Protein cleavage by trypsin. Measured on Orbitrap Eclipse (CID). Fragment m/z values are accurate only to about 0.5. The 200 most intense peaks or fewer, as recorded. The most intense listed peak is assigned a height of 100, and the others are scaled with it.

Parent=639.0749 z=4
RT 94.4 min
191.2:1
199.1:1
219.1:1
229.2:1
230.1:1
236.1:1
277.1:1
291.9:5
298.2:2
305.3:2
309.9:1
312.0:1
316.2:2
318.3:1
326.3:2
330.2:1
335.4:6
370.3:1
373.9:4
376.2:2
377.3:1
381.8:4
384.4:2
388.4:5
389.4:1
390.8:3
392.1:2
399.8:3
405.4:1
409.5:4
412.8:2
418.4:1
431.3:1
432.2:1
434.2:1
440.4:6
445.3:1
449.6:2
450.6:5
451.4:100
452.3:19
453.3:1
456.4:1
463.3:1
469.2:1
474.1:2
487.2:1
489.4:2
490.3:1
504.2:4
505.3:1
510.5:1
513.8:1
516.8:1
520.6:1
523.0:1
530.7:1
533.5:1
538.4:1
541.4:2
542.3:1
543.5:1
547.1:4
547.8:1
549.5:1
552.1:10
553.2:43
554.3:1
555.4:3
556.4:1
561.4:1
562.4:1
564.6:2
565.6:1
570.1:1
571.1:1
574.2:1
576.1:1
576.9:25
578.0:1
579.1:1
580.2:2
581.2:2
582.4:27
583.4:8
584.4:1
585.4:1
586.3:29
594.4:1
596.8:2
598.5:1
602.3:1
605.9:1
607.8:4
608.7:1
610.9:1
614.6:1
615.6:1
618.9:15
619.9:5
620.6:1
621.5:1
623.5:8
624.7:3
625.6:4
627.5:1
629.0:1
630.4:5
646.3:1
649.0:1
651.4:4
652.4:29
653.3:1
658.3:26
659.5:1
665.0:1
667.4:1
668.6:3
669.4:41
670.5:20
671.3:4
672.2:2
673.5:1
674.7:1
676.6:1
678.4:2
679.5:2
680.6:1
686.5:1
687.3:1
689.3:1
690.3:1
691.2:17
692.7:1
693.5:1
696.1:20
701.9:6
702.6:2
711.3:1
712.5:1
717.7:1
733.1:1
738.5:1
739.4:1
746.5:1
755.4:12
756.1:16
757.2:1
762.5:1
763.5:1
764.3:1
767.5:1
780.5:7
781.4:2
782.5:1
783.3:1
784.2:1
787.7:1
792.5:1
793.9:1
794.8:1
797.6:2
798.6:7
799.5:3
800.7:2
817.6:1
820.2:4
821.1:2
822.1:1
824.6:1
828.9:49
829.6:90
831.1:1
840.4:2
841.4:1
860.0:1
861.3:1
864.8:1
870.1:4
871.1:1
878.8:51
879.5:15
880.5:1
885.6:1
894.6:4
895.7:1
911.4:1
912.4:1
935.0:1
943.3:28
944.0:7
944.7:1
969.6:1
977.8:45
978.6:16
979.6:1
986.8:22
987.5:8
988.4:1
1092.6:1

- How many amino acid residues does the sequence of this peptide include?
  The peptide has 16 residues.

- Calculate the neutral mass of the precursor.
  Multiplying (m/z − 1.00728) by 4 gives a neutral mass of 2552.270 Da.

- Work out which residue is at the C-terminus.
  It is lysine (K).

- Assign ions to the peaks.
  291.9 y2++, 335.4 y3++, 399.8 y4++, 451.4 y1, 452.3 y1 13C, 489.4 b2, 490.3 b2 13C, 552.1 b7++, 582.4 y2, 583.4 y2 13C, 651.4 y3-H2O, 652.4 y3-NH3, 653.3 y3-NH3 13C, 669.4 y3, 670.5 y3 13C, 691.2 b9++, 755.4 b10++, 780.5 y4-H2O, 798.6 y4, 828.9 b11++, 878.8 b12++, 943.3 b13++, 986.8 b14++

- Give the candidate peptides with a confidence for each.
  {"(+304.21)-LAEQAERYDEM(+15.99)VESMK(+304.21)": "high, 99%"}

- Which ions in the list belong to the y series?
  y1, y2, y3 and y4.

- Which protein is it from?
  14-3-3 protein epsilon (YWHAE, P62258), residues 13 to 28.

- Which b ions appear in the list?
  b2, b7, b9, b10, b11, b12, b13 and b14.

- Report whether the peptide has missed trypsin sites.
  It contains 1, located after R7.